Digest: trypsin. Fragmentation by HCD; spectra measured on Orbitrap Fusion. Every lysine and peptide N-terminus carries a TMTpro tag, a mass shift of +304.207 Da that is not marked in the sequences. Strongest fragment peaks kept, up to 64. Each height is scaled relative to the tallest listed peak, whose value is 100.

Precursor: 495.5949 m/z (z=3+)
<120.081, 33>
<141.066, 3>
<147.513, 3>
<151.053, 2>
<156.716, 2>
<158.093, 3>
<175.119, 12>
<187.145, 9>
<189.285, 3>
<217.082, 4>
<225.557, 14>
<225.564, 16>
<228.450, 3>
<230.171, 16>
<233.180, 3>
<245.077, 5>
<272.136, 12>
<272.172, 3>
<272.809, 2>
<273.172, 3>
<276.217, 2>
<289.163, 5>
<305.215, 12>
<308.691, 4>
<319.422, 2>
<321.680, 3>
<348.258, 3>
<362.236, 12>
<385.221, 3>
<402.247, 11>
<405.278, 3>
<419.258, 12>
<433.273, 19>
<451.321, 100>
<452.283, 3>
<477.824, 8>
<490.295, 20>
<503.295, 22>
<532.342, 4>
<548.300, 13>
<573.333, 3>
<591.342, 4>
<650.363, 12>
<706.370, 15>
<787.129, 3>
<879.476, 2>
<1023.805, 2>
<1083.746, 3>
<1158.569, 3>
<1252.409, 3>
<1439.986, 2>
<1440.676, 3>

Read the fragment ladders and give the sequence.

The uncharged mass of the precursor at m/z 495.5949 (3+) is 1483.763 Da.

y series, reading in from the C-terminus, initial value water plus a proton (19.018):
y1 175.119: +156.101 = R
y2 289.163: +114.044 = N
y3 402.247: +113.084 = L/I
y4 503.295: +101.048 = T
y5 650.363: +147.068 = F
Whole peptide (MH+) minus the last y ion: 834.41 = a gap of unknown composition

For the b series, read from the N-terminus and start from a proton (1.007):
b1 362.236: +361.229 = G with the terminal +304.21
b2 433.273: +71.037 = A
b3 490.295: +57.022 = G
b4 591.342: +101.047 = T
b5 706.370: +115.028 = D

Across the two ladders, b 706.370 to the complement of y 650.363: 129.04 = E

Assigned peptide GAGTDEFTLNR, theoretical mass 1483.759 Da. The mass differences alone cannot distinguish L from I.

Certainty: 99%
Ion assignments: 120.08 (immonium F), 158.09 (y1-17), 175.12 (y1), 217.08 (internal TD), 245.08 (internal DE), 272.14 (y2-17), 289.16 (y2), 305.22 (whole tag), 362.24 (b1), 385.22 (y3-17), 402.25 (y3), 405.28 (a2), 433.27 (b2), 490.30 (b3), 503.30 (y4), 573.33 (b4-18), 591.34 (b4), 650.36 (y5), 706.37 (b5)